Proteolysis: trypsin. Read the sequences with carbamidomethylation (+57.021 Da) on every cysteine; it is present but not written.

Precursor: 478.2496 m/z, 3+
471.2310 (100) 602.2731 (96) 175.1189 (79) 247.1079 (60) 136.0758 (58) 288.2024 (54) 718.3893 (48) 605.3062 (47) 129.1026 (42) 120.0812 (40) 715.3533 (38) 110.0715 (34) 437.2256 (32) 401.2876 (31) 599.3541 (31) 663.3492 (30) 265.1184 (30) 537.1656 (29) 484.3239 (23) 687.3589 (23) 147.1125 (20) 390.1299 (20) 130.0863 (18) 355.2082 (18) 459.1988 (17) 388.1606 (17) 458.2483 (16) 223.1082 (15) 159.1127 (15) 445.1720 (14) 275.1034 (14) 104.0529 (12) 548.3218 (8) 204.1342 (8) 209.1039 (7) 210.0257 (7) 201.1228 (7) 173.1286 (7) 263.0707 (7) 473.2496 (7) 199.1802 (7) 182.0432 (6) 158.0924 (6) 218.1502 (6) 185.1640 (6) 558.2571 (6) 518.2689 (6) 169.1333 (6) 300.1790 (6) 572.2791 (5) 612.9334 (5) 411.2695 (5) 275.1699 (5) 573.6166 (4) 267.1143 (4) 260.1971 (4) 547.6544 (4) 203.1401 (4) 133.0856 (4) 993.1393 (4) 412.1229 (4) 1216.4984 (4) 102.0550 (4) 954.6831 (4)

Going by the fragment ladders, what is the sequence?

The precursor m/z of 478.2496 at charge 3+ translates to a neutral mass of 1431.727 Da.

y series read C-terminus first; origin at water plus a proton (19.018):
y1 147.1125: +128.0947 = K
y2 218.1502: +71.0377 = A
y3 355.2082: +137.0580 = H
y4 518.2689: +163.0607 = Y
y5 605.3062: +87.0373 = S
y6 718.3893: +113.0831 = L/I
What remains between the final y ion and the whole peptide (MH+)? 714.34 = residues not identified by this step

Take a proton (1.007) as the start and read the b series from the N-terminus:
b? 471.2310: +470.2237 = residues not identified by this step
b? 602.2731: +131.0421 = M
b? 715.3533: +113.0802 = L/I

That gives [470.2237 Da]MLLSYHAK; these steps do not settle the rest. Any L could be I.

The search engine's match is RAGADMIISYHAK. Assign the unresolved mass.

470.2237 Da is RAGAD, whose residues add up to 470.224.
The whole peptide comes to 1431.729 Da, against 1431.727 measured.

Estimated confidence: confident
Fragment ions: immonium M at 104.0529 | immonium H at 110.0715 | y1-H2O at 129.1026 | y1-NH3 at 130.0863 | immonium Y at 136.0758 | y1 at 147.1125 | y2-NH3 at 201.1228 | int HA at 209.1039 | y2 at 218.1502 | y3 at 355.2082 | int SYH at 388.1606 | b9 2+ at 458.2483 | int SYHA at 459.1988 | b5 at 471.2310 | y8-NH3 2+ at 473.2496 | y4 at 518.2689 | b6 at 602.2731 | y5 at 605.3062 | a7 at 687.3589 | b7 at 715.3533 | y6 at 718.3893